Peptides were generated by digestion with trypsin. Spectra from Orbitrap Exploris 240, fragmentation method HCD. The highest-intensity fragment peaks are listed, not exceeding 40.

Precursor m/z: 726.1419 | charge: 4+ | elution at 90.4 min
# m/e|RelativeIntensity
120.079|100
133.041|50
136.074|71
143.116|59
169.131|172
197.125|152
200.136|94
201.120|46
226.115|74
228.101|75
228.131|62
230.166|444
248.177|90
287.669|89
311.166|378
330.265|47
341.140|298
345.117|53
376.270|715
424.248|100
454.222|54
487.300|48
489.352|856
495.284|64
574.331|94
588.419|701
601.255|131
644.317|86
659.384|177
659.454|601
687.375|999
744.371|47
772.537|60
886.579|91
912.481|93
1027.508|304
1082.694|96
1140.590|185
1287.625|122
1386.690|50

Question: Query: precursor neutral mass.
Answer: 2900.538 Da, the result of (m/z minus 1.00728) times 4.

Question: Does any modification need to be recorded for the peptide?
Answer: Yes, it bears acetylation on the N-terminus, a TMT 6/10/11-plex tag on K4, oxidation on M9, carbamidomethylation on C12 and a TMT 6/10/11-plex tag on K22.

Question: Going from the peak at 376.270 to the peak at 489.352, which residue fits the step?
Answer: Here the gap is 113.082, a match for leucine or isoleucine (L/I) with its residue mass of 113.084.

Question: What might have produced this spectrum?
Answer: [Acetyl]-ASEK[TMT6plex]PQDLM[Oxidation]VTC[Carbamidomethyl]TAPVNIAVIK[TMT6plex] (near certain, 99%)

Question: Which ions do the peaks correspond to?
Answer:
133.041 imm C(cam)
169.131 internal-PV-CO
197.125 internal-PV
200.136 internal-NI-CO
201.120 internal-VT
226.115 internal-PQ
228.131 internal-NI
230.166 intact tag
311.166 internal-PVN
341.140 internal-PQD
376.270 y1
424.248 internal-PVNI
454.222 internal-PQDL
487.300 internal-EK[TMT6plex]
489.352 y2
495.284 internal-PVNIA
574.331 internal-SEK[TMT6plex]
588.419 y3
601.255 internal-PQDLM[Oxidation]
644.317 b9++
659.384 a4
659.454 y4
687.375 b4
744.371 b11++
772.537 y5
886.579 y6
912.481 b6
1027.508 b7
1082.694 y8
1140.590 b8
1287.625 b9
1386.690 b10

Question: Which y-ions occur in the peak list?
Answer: y1, y2, y3, y4, y5, y6 and y8.